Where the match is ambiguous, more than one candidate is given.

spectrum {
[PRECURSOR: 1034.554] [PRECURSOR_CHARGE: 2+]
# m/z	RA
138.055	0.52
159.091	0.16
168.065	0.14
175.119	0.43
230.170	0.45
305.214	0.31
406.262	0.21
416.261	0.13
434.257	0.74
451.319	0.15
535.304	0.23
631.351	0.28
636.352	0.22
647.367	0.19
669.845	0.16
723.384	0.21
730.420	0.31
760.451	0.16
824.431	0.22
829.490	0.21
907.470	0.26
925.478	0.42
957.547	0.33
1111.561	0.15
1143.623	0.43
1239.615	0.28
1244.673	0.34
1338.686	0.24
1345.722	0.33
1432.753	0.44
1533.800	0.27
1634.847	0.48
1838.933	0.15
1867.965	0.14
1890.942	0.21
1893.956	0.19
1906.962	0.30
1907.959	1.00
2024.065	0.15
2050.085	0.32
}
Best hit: [+304.2071]-ETTSTTWQVVSQAVAR
Est. probability: 99%
Other possibilities: none close
Mods: a TMTpro tag on the N-terminus | Elemental formula: C83[13C]7H147N23[15N]2O30 | Monoisotopic mass: 2067.0921 Da | Share of listed intensity explained: 64% | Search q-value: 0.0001 | Protein's organism: Mus musculus | Measured neutral mass: 2067.093 Da | Order not shown by the fragments: S11-Q12, A13-A15
Peak assignments: 159.091 -> imm(W), 175.119 -> y1, 305.214 -> tag ion, 406.262 -> a1, 416.261 -> y4, 434.257 -> b1, 535.304 -> b2, 631.351 -> y6, 636.352 -> b3, 723.384 -> b4, 730.420 -> y7, 824.431 -> b5, 829.490 -> y8, 907.470 -> b6-H2O, 925.478 -> b6, 957.547 -> y9, 1111.561 -> b7, 1143.623 -> y10, 1239.615 -> b8, 1244.673 -> y11, 1338.686 -> b9, 1345.722 -> y12, 1432.753 -> y13, 1533.800 -> y14, 1634.847 -> y15

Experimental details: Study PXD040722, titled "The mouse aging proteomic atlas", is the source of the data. In terms of species, the sample is from Mus musculus. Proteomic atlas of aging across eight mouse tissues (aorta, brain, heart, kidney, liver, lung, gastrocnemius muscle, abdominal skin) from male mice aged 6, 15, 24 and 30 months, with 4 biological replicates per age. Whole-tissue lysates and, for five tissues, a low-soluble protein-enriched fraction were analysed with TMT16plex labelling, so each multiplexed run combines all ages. Sample conditions: strain: C57BL/6J; genotype: wild type; mixed in run: ages 6, 15, 24 and 30 months. The peptides come from proteins digested with trypsin. Run on Orbitrap Fusion Lumos.